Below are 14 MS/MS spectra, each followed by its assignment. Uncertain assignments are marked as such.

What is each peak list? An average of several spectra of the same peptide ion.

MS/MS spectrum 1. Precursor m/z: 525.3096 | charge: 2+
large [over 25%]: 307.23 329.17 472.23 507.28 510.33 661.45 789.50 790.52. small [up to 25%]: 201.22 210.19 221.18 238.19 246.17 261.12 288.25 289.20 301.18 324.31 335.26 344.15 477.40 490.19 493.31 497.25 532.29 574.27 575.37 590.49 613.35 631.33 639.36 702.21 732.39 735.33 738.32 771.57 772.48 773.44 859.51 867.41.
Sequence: LM[Oxidation]QALGL[Label:13C(6)]PGK (prob. 0.99)
Annotated peaks:
b2 261.12
y3 301.18
y5 477.40
y6 590.49
b6-NH3 613.35
y7 661.45
b7-NH3 732.39
y8-NH3 772.48
y8 789.50

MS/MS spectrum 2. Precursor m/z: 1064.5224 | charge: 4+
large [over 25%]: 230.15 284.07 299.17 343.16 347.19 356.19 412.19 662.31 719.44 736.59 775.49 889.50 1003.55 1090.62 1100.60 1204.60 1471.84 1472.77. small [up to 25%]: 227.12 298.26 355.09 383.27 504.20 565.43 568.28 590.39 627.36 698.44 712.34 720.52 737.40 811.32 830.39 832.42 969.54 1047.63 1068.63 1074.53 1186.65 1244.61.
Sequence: DNLPEELNFKPVADAIFN[Deamidated]GGLVGEN[Deamidated]GAPGINSDIITVDGDR (prob. 0.65); DNLPEELN[Deamidated]FKPVADAIFN[Deamidated]GGLVGENGAPGINSDIITVDGDR (prob. 0.10); DNLPEELN[Deamidated]FKPVADAIFNGGLVGEN[Deamidated]GAPGINSDIITVDGDR (prob. 0.10)
Annotated peaks, assuming the first:
b2 230.15
b3 343.16
y3 347.19
y6 662.31
b6 698.44
y14²⁺ 736.59
y7 775.49
b7 811.32
y9 1003.55
y10 1090.62
y11-H2O or y35³⁺ 1186.65
y11 1204.60
y14 1471.84
y14 M+1 1472.77

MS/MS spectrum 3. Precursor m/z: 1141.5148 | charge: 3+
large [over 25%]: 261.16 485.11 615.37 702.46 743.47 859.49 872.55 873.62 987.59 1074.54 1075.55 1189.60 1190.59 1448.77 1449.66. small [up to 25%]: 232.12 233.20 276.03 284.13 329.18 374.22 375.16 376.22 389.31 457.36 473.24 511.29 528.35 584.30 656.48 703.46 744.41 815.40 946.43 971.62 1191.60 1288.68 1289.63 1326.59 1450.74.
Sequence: NDAGGLQSPAC[Carbamidomethyl]GVVC[Carbamidomethyl]DPYIC[Carbamidomethyl]VN[Deamidated]SDGISPELTR (prob. 0.90)
Annotated peaks:
b3-NH3 284.13
y3 389.31
b6-NH3 511.29
b6 528.35
y5 615.37
b7 656.48
y6 702.46
y6 M+1 703.46
b8 743.47
b8 M+1 744.41
y7 815.40
y8 872.55
y8 M+1 873.62
y9 987.59
y10 1074.54
y10 M+1 1075.55
y11 1189.60
y11 M+1 1190.59
y12 1288.68
y12 M+1 1289.63
b14 1326.59
y13 1448.77
y13 M+1 1449.66

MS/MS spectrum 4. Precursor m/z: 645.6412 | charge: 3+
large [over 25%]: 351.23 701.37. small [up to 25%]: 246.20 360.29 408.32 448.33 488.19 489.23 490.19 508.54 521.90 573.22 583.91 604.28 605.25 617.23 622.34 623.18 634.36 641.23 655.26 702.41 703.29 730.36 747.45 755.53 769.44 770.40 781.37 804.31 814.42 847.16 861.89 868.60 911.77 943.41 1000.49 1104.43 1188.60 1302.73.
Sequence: NAIGN[Deamidated]YITSGELPDENAR (prob. 0.55); N[Deamidated]AIGNYITSGELPDENAR (prob. 0.45)
Annotated peaks, assuming the first:
y2 246.20
y6²⁺ 351.23
y3 360.29
y4 489.23
y4 M+1 490.19
y5 604.28
b6-NH3 617.23
b6 634.36
y6 701.37
y6 M+1 702.41
b7-NH3 730.36
b7 747.45
y14-H2O²⁺ 781.37
y7 814.42
y8 943.41
y9 1000.49
y11 1188.60

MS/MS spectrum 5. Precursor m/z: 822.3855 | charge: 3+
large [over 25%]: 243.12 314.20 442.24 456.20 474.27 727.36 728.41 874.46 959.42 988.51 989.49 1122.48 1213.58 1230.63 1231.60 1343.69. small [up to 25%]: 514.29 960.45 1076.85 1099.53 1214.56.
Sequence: EC[Carbamidomethyl]LAELDQYINQNFTL[Label:13C(6)]AC[Carbamidomethyl]EK (prob. 0.90)
Annotated peaks:
b4-H2O 456.20
b4 474.27
y6 727.36
y6 M+1 728.41
y7 874.46
b8 959.42
b8 M+1 960.45
y8 988.51
y8 M+1 989.49
y9-NH3 1099.53
b9 1122.48
y10 1230.63
y10 M+1 1231.60
y11 1343.69

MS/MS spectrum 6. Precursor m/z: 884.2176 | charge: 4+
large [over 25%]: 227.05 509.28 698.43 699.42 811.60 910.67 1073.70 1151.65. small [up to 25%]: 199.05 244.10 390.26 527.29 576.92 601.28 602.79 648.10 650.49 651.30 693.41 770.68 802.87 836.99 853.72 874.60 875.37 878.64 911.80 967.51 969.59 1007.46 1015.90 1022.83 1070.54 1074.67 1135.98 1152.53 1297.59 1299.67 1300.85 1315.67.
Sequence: EAVN[Deamidated]LIQSLDPRPGQSIQTGEPEYVIPDVLVR (prob. 0.70); EAVNLIQSLDPR[Deamidated]PGQSIQTGEPEYVIPDVLVR (prob. 0.10)
Annotated peaks, assuming the first:
y5 601.28
y11²⁺ 650.49
y6 698.43
y6 M+1 699.42
y7 811.60
y8 or b17²⁺ 910.67
b9 969.59
y9 1073.70
y9 M+1 1074.67
y31³⁺ 1135.98
y11 1299.67
y11 M+1 1300.85

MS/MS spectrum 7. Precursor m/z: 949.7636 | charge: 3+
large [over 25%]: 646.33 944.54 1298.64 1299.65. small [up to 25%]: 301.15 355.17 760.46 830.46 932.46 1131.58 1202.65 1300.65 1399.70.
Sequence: DALNSGSAGTEDEVTTPAADN[Deamidated]AIAEAAER (prob. 0.35); DALN[Deamidated]SGSAGTEDEVTTPAADNAIAEAAER (prob. 0.25)
Annotated peaks, assuming the first:
y6 646.33
y8 830.46
y11 1131.58
y12 1202.65
y13 1299.65
y13 M+1 1300.65

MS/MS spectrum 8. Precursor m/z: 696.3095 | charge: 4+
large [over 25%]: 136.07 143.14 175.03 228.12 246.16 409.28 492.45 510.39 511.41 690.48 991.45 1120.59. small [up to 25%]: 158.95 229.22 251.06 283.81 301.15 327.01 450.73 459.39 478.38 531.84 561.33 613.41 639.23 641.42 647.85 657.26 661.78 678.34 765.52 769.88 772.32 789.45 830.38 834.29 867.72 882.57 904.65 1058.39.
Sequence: AVGLHYFSKGNGENSYGGN[Deamidated]GDM[Oxidation]TYAR (prob. 0.70); AVGLHYFSKGN[Deamidated]GENSYGGNGDM[Oxidation]TYAR (prob. 0.25)
Annotated peaks, assuming the first:
imm. Y 136.07
a2 143.14
y1 175.03
b3 228.12
y2 246.16
y3 409.28
b5 478.38
b14³⁺ 492.45
y4 510.39
y5-H2O 639.23
b6 641.42
y5 657.26
y6 772.32
b17-H2O²⁺ 882.57
y25³⁺ 904.65
y10 1058.39

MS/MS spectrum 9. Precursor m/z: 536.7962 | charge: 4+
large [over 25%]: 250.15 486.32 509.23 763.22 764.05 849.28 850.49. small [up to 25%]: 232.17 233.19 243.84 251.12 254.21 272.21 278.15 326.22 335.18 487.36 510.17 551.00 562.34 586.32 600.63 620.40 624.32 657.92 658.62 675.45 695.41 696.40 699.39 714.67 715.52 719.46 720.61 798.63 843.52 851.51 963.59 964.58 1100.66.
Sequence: NYGITAPIDVHL[Label:13C(6)]MVKPVDR (prob. 0.99)
Annotated peaks:
y4²⁺ 243.84
a2 250.15
y2-H2O 272.21
b2 278.15
b3 335.18
y4 486.32
y4 M+1 487.36
y13³⁺ 509.23
y9²⁺ 551.00
b16³⁺ 586.32
y10²⁺ 600.63
b6 620.40
y11²⁺ 657.92
y6-H2O 695.41
b7-H2O 699.39
y12²⁺ 714.67
y13²⁺ 763.22
y14²⁺ 798.63
y15²⁺ 849.28
y8 963.59
y8 M+1 964.58
y9 1100.66

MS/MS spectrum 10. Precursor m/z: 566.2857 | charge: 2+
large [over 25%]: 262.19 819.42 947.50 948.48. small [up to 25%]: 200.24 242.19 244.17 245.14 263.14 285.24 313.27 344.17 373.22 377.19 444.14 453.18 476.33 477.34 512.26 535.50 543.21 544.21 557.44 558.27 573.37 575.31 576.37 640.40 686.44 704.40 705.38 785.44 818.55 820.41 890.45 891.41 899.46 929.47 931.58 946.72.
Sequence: ALGADEVVN[Deamidated]SR (prob. 0.99)
Annotated peaks:
b3 242.19
y2-H2O 244.17
y2 262.19
a4 285.24
b4 313.27
y3 377.19
y4 476.33
y4 M+1 477.34
y5 575.31
y5 M+1 576.37
y6-H2O 686.44
y6 704.40
y6 M+1 705.38
y7 819.42
y7 M+1 820.41
y8 890.45
y8 M+1 891.41
y9 947.50
y9 M+1 948.48

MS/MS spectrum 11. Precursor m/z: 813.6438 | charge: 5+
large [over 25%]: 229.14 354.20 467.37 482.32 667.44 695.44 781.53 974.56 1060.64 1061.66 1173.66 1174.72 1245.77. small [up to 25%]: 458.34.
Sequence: EVPEAIVGAGTVLNPQQLAEVTEAGAQFAISPGLTEPL[Label:13C(6)]LK (prob. 0.60)
Annotated peaks:
b2 229.14
y4-H2O 458.34
y10 1060.64
y10 M+1 1061.66
y11 or b23²⁺ 1173.66

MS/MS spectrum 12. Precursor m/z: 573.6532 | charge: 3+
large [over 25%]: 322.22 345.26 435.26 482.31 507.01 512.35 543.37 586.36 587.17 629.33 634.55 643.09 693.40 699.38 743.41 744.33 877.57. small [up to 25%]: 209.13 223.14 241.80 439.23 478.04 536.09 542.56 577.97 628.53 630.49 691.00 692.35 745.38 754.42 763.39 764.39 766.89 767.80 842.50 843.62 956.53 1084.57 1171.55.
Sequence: LAHILSGANVNFHGLR (prob. 0.99)
Annotated peaks:
y4²⁺ 241.80
b3 322.22
y3 345.26
b4 435.26
b9²⁺ 439.23
y4 482.31
y14³⁺ 512.35
y15³⁺ 536.09
y11²⁺ 586.36
y5 629.33
y5 M+1 630.49
y12²⁺ 643.09
b7 692.35
y13²⁺ 699.38
y6 743.41
y6 M+1 744.33
b8 763.39
y14²⁺ 767.80
y7 842.50
b9 877.57
y8 956.53
y10 1084.57
y11 1171.55

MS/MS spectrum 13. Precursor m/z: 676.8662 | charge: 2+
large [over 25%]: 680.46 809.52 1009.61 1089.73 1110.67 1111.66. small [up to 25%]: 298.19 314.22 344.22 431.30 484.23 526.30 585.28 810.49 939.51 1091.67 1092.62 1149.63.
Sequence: EITAEETAELL[Label:13C(6)]K (prob. 0.90)
Annotated peaks:
b3 344.22
b5-H2O 526.30
y6 680.46
y7 809.52
y7 M+1 810.49
y9 1009.61
y10-H2O 1092.62
y10 1110.67
y10 M+1 1111.66

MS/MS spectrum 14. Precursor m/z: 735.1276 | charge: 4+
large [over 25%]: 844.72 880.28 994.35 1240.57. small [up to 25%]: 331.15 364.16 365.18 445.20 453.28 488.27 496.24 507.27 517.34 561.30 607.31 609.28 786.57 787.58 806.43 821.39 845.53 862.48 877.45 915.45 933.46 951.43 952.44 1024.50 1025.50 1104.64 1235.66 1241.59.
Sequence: ETTQYQSIPMAPQLNPSHAGGVITLQR (prob. 0.90)
Annotated peaks:
y6²⁺ 365.18
y4 517.34
y7 786.57
y16²⁺ 844.72
y17²⁺ 880.28
b8-H2O 933.46
b8 951.43
b8 M+1 952.44
y19²⁺ 994.35
y12 1235.66

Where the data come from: Sample source (organism): Escherichia coli. Precursor fragmentation: HCD. Fragment masses are of low resolution, good to about 0.5 m/z.